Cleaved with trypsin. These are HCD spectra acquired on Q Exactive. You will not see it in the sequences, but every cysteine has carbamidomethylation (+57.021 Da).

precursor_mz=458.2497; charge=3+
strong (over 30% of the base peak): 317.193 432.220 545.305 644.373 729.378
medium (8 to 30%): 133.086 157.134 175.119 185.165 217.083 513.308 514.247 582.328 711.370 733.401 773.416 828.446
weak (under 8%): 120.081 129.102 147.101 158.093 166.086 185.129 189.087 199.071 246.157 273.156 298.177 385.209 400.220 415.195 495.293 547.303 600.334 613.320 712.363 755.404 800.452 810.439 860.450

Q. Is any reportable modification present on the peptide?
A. No, none.

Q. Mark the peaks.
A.
* 175.119 = y1
* 246.157 = y2
* 317.193 = y3
* 432.220 = y4
* 545.305 = y5
* 273.156 = y5++
* 644.373 = y6
* 773.416 = y7
* 860.450 = y8
* 400.220 = b4
* 513.308 = b5
* 600.334 = b6
* 729.378 = b7
* 828.446 = b8
* 158.093 = y1-NH3
* 415.195 = y4-NH3
* 755.404 = y7-H2O
* 495.293 = b5-H2O
* 582.328 = b6-H2O
* 711.370 = b7-H2O
* 810.439 = b8-H2O
* 800.452 = a8
* 189.087 = int SE-CO
* 199.071 = int SE-H2O
* 217.083 = int SE
* 298.177 = int PSI
* 385.209 = int SPSI
* 613.320 = int PSISEV

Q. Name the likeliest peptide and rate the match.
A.
1. KSPSISEVIDAAR 0.90

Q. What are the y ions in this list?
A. y1, y2, y3, y4, y5, y6, y7 and y8.